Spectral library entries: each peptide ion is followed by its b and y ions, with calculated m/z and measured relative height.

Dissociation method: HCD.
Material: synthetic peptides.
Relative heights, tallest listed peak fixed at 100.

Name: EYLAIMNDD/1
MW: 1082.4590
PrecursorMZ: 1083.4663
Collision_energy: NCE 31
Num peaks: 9
293.113 24 b2
363.115 17 y3
406.197 49 b3
477.234 100 b4
494.155 25 y4
590.318 37 b5
607.239 16 y5
678.276 12 y6
721.359 10 b6

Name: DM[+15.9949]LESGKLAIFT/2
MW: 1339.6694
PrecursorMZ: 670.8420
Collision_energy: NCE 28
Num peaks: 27
120.066 14 y1
263.070 99 b2
267.134 100 y2
376.154 31 b3
380.218 2 y3
389.176 1 b7++
445.718 4 b8++
451.255 1 y4
481.237 16 b9++
505.196 16 b4
537.779 7 b10++
539.811 1 y10++
564.339 1 y5
592.228 6 b5
611.313 2 b11++
613.328 1 y11++
649.250 2 b6
692.434 1 y6
749.456 7 y7
777.345 3 b7
836.488 19 y8
890.429 6 b8
961.466 31 b9
965.530 15 y9
1074.550 42 b10
1078.614 16 y10
1221.618 2 b11

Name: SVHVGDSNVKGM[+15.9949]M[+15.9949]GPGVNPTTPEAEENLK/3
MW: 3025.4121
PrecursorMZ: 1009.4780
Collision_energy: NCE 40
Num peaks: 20
147.113 8 y1
260.197 8 y2
298.145 17 b6++
324.167 100 b3
374.240 14 y3
423.235 18 b4
465.232 3 y8++
480.257 3 b5
503.282 13 y4
595.283 7 b6
632.325 9 y5
703.362 11 y6
796.358 9 b8
895.427 13 b9
929.457 31 y8
1023.522 3 b10
1030.505 8 y9
1131.553 4 y10
1228.606 11 y11
1342.649 4 y12

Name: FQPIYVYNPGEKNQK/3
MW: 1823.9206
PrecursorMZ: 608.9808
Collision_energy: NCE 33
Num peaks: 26
147.113 16 y1
195.111 1 y3++
275.171 5 y2
276.134 94 b2
352.190 1 y6++
373.187 2 b3
389.214 20 y3
400.717 30 y7++
457.738 9 y8++
517.309 16 y4
539.270 20 y9++
588.804 13 y10++
646.352 6 y5
649.334 1 b5
670.336 51 y11++
703.373 13 y6
718.864 2 b12++
726.878 12 y12++
748.403 2 b6
775.404 44 y13++
800.426 100 y7
914.469 31 y8
1077.532 45 y9
1176.601 17 y10
1339.664 27 y11
1452.748 2 y12